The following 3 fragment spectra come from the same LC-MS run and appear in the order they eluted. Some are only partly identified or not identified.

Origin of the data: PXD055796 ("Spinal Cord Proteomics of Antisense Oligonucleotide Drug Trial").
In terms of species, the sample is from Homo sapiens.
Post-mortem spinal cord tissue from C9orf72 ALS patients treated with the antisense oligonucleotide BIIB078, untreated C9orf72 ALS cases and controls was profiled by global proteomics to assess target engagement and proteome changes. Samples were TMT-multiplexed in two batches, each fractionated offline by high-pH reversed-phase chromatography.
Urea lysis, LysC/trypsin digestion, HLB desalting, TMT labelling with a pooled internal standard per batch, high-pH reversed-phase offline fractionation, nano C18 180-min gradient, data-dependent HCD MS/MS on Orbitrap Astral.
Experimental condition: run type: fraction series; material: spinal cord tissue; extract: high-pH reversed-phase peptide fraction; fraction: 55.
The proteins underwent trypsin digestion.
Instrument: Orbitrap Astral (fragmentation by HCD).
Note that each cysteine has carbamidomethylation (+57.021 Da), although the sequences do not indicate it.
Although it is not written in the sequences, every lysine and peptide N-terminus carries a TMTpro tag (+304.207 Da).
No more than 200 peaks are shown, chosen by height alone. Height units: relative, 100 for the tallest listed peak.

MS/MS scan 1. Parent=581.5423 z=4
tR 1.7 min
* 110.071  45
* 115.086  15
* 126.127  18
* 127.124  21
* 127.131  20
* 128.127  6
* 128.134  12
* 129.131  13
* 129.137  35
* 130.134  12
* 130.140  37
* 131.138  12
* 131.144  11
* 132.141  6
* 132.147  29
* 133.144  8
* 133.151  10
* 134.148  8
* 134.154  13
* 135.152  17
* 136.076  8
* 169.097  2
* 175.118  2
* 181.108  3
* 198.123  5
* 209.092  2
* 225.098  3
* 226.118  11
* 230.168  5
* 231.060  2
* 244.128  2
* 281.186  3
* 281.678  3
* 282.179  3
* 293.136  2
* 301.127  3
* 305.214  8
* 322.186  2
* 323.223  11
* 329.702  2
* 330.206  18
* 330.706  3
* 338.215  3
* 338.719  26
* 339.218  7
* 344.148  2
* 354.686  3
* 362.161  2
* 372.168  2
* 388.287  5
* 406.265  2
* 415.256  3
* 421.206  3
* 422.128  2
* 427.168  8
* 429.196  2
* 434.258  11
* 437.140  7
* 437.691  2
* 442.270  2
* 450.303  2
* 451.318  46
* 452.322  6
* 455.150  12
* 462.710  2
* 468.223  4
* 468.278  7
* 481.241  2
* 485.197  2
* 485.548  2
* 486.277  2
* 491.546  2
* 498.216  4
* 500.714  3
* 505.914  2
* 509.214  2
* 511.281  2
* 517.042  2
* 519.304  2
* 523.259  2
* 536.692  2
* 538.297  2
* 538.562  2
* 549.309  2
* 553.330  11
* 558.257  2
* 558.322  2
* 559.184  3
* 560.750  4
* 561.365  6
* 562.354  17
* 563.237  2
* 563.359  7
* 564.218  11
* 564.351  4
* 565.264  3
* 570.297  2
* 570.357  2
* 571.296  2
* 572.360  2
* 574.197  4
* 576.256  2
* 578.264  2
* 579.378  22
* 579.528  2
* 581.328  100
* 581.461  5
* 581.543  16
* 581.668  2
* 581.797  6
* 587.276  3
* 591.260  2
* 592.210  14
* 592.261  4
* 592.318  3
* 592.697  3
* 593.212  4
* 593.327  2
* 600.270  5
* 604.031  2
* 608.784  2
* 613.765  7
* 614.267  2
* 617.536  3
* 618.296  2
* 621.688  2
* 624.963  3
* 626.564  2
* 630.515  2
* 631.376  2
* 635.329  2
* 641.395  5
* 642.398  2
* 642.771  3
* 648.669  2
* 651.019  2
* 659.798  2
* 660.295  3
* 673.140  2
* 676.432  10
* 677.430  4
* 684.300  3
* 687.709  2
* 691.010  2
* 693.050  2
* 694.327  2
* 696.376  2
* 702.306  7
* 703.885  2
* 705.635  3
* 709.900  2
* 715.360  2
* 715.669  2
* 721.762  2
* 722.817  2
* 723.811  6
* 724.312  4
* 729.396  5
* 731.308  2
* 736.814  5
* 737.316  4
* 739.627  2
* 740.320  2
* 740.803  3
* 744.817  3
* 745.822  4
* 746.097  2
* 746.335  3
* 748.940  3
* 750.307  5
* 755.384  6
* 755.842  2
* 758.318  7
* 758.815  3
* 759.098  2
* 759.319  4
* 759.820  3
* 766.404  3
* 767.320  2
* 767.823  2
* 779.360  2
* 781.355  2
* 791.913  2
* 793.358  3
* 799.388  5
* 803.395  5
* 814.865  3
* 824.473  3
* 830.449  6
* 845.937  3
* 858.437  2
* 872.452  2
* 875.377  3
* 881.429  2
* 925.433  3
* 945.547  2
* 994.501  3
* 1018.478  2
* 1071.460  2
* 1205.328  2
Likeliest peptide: no peptide assigned

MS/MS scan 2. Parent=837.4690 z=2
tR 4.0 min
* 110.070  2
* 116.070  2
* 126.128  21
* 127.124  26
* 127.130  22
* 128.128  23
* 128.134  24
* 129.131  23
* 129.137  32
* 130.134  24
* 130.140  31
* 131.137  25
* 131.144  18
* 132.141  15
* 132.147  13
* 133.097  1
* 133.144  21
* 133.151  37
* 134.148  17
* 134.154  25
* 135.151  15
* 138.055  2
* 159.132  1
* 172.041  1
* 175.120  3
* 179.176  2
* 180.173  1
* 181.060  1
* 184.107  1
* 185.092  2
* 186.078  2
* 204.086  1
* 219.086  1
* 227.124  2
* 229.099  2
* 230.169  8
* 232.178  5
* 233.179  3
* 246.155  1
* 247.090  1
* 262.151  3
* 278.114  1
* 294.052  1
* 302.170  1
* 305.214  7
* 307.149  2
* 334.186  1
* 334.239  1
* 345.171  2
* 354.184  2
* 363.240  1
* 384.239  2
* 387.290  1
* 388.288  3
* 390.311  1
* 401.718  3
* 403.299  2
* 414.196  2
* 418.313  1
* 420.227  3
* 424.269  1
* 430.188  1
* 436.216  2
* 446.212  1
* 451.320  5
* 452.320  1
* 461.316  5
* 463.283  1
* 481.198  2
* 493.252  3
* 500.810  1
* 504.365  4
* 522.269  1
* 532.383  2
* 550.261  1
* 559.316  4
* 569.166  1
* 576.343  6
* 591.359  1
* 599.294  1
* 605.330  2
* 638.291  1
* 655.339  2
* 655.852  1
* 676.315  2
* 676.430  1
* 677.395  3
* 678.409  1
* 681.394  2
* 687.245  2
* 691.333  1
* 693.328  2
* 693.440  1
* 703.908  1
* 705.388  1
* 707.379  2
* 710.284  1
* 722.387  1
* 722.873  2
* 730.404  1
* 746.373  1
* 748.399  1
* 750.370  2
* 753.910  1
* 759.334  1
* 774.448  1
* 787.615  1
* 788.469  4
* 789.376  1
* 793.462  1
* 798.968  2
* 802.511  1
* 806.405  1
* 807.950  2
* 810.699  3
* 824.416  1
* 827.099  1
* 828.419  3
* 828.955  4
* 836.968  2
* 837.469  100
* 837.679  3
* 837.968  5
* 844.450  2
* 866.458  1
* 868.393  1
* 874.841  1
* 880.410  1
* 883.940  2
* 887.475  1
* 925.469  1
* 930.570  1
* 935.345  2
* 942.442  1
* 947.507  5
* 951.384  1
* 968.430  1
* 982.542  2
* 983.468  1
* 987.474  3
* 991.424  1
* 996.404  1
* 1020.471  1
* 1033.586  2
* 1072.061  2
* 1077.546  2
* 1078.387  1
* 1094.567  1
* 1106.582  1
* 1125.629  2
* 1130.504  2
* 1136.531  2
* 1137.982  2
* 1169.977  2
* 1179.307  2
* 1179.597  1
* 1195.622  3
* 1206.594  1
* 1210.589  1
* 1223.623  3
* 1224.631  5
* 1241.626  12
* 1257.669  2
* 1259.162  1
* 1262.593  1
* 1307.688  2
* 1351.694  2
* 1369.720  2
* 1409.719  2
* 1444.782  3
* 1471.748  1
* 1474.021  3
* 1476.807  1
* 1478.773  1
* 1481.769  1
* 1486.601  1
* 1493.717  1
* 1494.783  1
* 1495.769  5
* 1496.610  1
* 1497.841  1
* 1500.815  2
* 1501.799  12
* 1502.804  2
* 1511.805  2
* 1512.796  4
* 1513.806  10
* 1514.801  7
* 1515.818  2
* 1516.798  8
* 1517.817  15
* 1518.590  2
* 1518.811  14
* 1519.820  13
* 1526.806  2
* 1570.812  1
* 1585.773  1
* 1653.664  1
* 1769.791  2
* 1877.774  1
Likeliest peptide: RDELEFEK
Est. probability: 55%
Marked peaks: parent 2+ (837.469), tag reporter (133.151), tag reporter (129.137), tag reporter (130.140), tag reporter (127.124), tag reporter (131.137), tag reporter (134.154), tag reporter (128.134), tag reporter (130.134), tag reporter (129.131), tag reporter (128.128), tag reporter (127.130), tag reporter (126.128), tag reporter (133.144), tag reporter (131.144), tag reporter (134.148), tag reporter (132.141), tag reporter (135.151), tag reporter (132.147), whole tag (305.214), b2 (576.343), y1 (451.320), b1 (461.316), parent 2+ 13C (837.968), b5 (947.507), parent-NH3 2+ (828.955), b2-NH3 (559.316), a3 (677.395), y7-H2O (1195.622), b7 (1223.623), y4-NH3 2+ (420.227), b6-NH3 (1077.546), b7-NH3 (1206.594), y1 13C (452.320), b3 (705.388)

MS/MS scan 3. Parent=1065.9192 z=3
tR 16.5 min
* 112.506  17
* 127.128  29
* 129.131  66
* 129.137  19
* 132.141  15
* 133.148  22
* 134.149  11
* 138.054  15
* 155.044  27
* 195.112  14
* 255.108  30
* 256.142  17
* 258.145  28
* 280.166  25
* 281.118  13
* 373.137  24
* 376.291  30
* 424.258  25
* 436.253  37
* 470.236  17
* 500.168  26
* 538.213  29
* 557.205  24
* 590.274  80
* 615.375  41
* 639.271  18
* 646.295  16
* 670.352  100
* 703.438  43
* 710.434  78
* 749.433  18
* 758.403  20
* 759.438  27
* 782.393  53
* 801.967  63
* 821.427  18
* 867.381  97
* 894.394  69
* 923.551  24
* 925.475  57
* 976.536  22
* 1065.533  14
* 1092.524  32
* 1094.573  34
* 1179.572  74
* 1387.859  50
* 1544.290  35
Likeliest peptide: unidentified